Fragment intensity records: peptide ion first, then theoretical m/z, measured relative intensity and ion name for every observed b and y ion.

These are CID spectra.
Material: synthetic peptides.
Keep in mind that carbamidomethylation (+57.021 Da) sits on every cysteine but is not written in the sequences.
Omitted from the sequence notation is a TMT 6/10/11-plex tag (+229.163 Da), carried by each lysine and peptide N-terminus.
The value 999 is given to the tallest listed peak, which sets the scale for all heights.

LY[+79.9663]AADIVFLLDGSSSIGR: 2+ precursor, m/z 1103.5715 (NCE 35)
343.25 70 b1
345.22 20 y3
432.26 20 y4
519.29 40 y5
576.31 20 y11(2+)
586.28 90 b2
606.32 30 y6
625.84 20 y12(2+)
657.32 100 b3
663.34 999 y7
728.36 120 b4
739.90 10 y14(2+)
778.37 180 y8
810.93 20 y16(2+)
843.39 899 b5
891.45 270 y9
932.45 20 y17(2+)
956.47 370 b6
1004.54 270 y10
1055.54 989 b7
1151.61 480 y11
1202.61 300 b8
1250.67 230 y12
1315.69 210 b9
1363.76 500 y13
1428.77 210 b10
1478.78 120 y14
1543.80 629 b11
1549.82 70 y15
1600.82 20 b12
1620.86 50 y16
1687.85 10 b13
1863.89 50 y17

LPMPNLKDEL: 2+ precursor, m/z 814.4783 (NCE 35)
343.25 370 b1
440.31 30 b2
529.31 150 y7(2+)
571.35 120 b3
626.90 90 b7(2+)
643.35 100 y9(2+)
684.41 559 b8(2+)
733.43 50 y4
748.93 230 b9(2+)
782.44 40 b5
846.51 20 y5
895.53 20 b6
960.56 20 y6
1057.61 270 y7
1188.65 30 y8
1285.70 999 y9

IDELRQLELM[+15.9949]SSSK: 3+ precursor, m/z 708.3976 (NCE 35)
343.25 166 b1
376.28 666 y1
428.76 166 b5(2+)
458.28 833 b2
463.31 166 y2
550.34 166 y3
587.32 999 b3
613.85 666 b8(2+)
637.37 333 y4
670.39 333 b9(2+)
700.41 500 b4
768.93 500 y11(2+)
833.46 666 y12(2+)
890.97 166 y13(2+)
984.57 500 b6

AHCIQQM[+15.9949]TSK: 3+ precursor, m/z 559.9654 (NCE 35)
282.68 10 y3(2+)
299.65 150 b3(2+)
301.21 40 b1
356.20 190 y4(2+)
376.28 320 y1
420.22 689 b5(2+)
438.27 180 b2
463.31 490 y2
484.26 999 y6(2+)
540.80 80 y7(2+)
564.36 190 y3
598.30 140 b3
608.29 140 b8(2+)
620.82 80 y8(2+)
651.81 30 b9(2+)
689.34 20 y9(2+)
711.38 819 b4
839.44 509 b5
967.50 110 b6

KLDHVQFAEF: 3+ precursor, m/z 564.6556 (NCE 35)
408.27 55 b3(2+)
476.80 83 b4(2+)
513.23 55 y4
526.34 277 b5(2+)
590.37 555 b6(2+)
663.90 388 b7(2+)
699.42 999 b8(2+)
700.51 139 b2
763.94 777 b9(2+)

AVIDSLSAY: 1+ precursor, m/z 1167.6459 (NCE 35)
400.28 160 b2
513.36 160 b3
628.39 999 b4
715.42 490 b5
828.50 669 b6
915.53 729 b7
986.57 509 b8

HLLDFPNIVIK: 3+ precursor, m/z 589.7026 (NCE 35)
294.72 10 y3(2+)
297.20 20 b3(2+)
354.72 40 b4(2+)
367.23 10 b1
376.28 559 y1
428.25 60 b5(2+)
456.81 370 y6(2+)
476.78 150 b6(2+)
480.31 30 b2
489.36 879 y2
530.34 70 y7(2+)
533.80 999 b7(2+)
590.34 30 b8(2+)
593.40 20 b3
639.87 749 b9(2+)
696.42 340 b10(2+)
701.51 70 y4
708.42 130 b4
815.56 40 y5
855.49 370 b5
912.61 20 y6
1066.59 40 b7
1179.67 10 b8

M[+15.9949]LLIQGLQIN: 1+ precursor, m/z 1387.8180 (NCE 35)
490.29 30 b2
603.37 100 b3
672.37 10 y6
716.46 180 b4
785.45 10 y7
844.52 220 b5
901.54 100 b6
1011.62 10 y9
1014.62 330 b7
1142.68 599 b8
1255.76 999 b9

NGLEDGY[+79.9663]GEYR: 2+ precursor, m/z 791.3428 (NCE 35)
338.18 160 y2
344.21 50 b1
401.23 40 b2
467.22 10 y3
514.32 90 b3
524.25 10 y4
619.74 10 y10(2+)
643.36 250 b4
758.39 999 b5
767.28 30 y5
815.41 30 b6
824.30 879 y6
939.32 220 y7
1058.44 30 b7
1068.37 20 y8
1115.46 20 b8
1181.45 20 y9
1238.47 40 y10
1244.50 170 b9
1407.57 50 b10

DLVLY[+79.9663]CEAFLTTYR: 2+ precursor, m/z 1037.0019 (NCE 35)
338.18 60 y2
345.20 569 b1
439.23 120 y3
458.28 739 b2
500.76 20 y8(2+)
540.28 300 y4
557.35 829 b3
580.77 40 y9(2+)
653.36 350 y5
670.43 450 b4
702.29 60 y10(2+)
758.83 120 y11(2+)
800.43 340 y6
808.36 100 y12(2+)
871.47 559 y7
913.46 490 b5
1000.51 999 y8
1073.49 220 b6
1160.54 340 y9
1202.54 290 b7
1273.57 340 b8
1403.57 400 y10
1420.64 250 b9
1516.65 589 y11
1533.73 230 b10
1615.72 360 y12
1634.77 30 b11
1728.81 250 y13
1898.88 90 b13